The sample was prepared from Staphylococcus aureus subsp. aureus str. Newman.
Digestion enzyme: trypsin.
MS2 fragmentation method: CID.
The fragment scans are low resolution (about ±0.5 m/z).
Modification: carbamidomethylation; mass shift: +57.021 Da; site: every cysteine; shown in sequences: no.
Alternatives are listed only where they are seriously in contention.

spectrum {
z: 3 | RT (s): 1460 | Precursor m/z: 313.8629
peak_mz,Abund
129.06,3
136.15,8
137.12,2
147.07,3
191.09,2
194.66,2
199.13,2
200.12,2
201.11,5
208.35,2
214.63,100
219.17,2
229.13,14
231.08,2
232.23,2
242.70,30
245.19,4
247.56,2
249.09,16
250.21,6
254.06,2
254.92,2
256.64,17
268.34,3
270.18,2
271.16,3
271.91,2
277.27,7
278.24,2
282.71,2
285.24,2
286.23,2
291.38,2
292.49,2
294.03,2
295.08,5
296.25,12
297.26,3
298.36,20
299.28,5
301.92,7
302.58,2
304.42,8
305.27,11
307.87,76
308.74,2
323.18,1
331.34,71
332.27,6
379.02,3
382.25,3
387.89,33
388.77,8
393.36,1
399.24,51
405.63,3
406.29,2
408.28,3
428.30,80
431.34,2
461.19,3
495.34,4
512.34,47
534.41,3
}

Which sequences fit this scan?
KGVNLPGVR
Assignment confidence: 0.99

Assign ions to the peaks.
214.63 [y4++] | 428.30 [y4] | 307.87 [p-H2O+++] | 331.34 [y3] | 399.24 [b4] | 512.34 [b5] | 256.64 [b5++] | 296.25 [b6-H2O++] | 305.27 [b6++]